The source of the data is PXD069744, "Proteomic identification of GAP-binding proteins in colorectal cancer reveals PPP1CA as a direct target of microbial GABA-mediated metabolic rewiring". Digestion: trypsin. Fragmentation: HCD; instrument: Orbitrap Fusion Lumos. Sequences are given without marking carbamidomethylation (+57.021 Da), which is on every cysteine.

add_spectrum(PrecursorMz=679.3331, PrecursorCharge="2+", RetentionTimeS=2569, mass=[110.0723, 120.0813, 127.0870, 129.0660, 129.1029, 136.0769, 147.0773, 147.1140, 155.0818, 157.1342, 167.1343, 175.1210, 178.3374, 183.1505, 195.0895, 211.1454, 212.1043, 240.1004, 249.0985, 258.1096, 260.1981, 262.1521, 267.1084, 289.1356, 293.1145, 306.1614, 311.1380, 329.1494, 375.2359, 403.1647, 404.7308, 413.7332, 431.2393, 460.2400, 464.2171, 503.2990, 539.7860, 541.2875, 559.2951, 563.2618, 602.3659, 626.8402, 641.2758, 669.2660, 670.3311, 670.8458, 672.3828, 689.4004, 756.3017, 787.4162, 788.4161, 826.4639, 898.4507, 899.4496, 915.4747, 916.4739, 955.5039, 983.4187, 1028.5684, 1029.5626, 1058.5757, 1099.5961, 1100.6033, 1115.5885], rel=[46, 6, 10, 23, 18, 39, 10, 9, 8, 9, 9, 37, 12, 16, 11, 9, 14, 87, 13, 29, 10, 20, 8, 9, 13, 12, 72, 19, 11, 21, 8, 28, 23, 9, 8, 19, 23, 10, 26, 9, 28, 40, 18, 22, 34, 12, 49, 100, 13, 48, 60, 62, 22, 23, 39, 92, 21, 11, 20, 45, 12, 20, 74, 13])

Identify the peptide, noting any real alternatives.
[-17.0265]-QQYEHSVQISR
Certainty: confident

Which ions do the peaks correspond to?
689.4004 (y6), 240.1004 (b2), 826.4639 (y7), 672.3828 (y6-NH3), 110.0723 (immonium H), 136.0769 (immonium Y), 175.1210 (y1), 670.3311 (parent-H2O(2+)), 602.3659 (y5), 413.7332 (y7(2+)), 669.2660 (b5), 955.5039 (y8), 403.1647 (b3), 262.1521 (y2), 503.2990 (y4), 641.2758 (a5), 212.1043 (a2), 756.3017 (b6), 375.2359 (y3), 983.4187 (b8), 404.7308 (y7-H2O(2+))
Another precursor seems to contribute: EQALQDLQQQR, 2+, precursor 678.85. Ions: 258.1096 (b2), 329.1494 (b3), 431.2393 (y3), 787.4162 (y6), 915.4747 (y7), 1099.5961 (y9)